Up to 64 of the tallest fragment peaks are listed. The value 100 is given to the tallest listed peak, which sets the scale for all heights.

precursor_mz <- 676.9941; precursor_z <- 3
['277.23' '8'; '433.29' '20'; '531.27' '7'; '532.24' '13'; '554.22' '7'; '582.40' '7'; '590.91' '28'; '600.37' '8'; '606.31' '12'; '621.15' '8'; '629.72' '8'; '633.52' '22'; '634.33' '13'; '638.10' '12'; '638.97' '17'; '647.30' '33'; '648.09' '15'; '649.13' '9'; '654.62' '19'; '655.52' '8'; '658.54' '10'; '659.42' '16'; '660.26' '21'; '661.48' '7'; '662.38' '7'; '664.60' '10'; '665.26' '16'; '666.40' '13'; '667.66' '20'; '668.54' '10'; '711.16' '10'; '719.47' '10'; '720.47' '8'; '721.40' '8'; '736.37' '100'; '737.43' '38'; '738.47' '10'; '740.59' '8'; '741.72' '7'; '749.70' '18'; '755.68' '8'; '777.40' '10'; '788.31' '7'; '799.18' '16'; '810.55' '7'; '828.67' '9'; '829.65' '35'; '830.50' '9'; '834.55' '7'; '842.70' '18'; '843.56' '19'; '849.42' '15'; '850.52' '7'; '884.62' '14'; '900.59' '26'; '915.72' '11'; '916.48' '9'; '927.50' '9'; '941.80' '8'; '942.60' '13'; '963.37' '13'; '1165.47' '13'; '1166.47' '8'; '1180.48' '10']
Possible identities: {"NDDWEKTQYLGFVSAQK": "confident"}
Modified residues: none
Monoisotopic mass: 2027.9589 Da
Mass error: +0.8 ppm
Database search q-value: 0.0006
Neutral mass: 2027.960 Da
Order taken from the database: N1-D2, D3-W4, T7-Y9, G11-F12, S14-Q16
Interpreted peaks: y7 736.37, y7 iso1 737.43, b10++ 647.30, b9++ 590.91, y15++ 900.59, b5 660.26, y4 433.29, b14++ or y14++ 842.70, b12++ or y13++ 749.70, b13++ 799.18, y8 849.42, y5 532.24, b9 1180.48, b16++ 941.80, y8 iso1 850.52, b6 788.31, b4 531.27

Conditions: Species in the dataset: Bathymodiolus thermophilus and Bathymodiolus azoricus. Conditions of this sample: material: gill tissue. Enzyme: trypsin. Expect fragment mass errors of up to 0.5 m/z.